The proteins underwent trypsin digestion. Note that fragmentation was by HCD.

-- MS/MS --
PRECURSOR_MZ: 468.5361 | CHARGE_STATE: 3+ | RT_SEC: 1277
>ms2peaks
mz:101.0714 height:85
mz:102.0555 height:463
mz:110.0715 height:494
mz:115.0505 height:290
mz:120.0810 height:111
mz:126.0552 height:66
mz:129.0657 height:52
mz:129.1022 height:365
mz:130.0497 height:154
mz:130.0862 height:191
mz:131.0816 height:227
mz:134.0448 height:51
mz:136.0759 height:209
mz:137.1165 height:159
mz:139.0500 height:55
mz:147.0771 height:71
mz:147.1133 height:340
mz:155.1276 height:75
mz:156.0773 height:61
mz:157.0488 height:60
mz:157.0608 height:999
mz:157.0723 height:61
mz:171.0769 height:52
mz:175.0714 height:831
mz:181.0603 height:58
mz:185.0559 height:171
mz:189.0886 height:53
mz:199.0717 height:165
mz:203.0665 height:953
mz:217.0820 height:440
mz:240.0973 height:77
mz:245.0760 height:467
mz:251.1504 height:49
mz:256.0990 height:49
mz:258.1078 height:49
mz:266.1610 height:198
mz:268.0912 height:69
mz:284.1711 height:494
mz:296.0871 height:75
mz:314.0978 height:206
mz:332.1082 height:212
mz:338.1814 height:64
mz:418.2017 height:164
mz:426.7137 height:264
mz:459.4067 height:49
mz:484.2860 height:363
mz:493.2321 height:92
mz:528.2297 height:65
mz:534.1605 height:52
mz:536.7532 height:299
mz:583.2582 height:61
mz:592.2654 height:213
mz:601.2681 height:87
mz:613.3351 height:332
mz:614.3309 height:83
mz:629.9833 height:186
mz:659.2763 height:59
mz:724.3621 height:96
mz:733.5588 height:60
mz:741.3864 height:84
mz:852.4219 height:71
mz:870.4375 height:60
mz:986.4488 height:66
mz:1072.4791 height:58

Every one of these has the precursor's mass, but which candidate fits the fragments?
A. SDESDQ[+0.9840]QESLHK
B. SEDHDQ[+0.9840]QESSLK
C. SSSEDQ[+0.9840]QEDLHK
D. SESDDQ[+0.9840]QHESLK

The peptide is SDESDQ[+0.9840]QESLHK (A). Per candidate, the matched b and y ions number 13 for A, 5 for B, 3 for C and 7 for D.

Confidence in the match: 0.95
Fragment ions:
b2 203.07
a2 175.07
immonium H 110.07
y2 284.17
int DE 245.08
immonium E 102.06
int ES 217.08
y1-H2O 129.10
y4 484.29
y1 147.11
y5 613.34
y9++ 536.75
y7-H2O++ 426.71
y10-H2O++ 592.27
b3 332.11
b3-H2O 314.10
y2-H2O 266.16
y1-NH3 130.09
b2-H2O 185.06
int ES-H2O 199.07
y6-NH3 724.36
y8++ 493.23
y10++ 601.27
immonium Q 101.07
y6 741.39
y7-H2O 852.42
y9-NH3++ 528.23
int SLH 338.18
y7 870.44
y9 1072.48
int ES-CO 189.09
b5 534.16
int Q[+0.9840]Q 258.11
int LH 251.15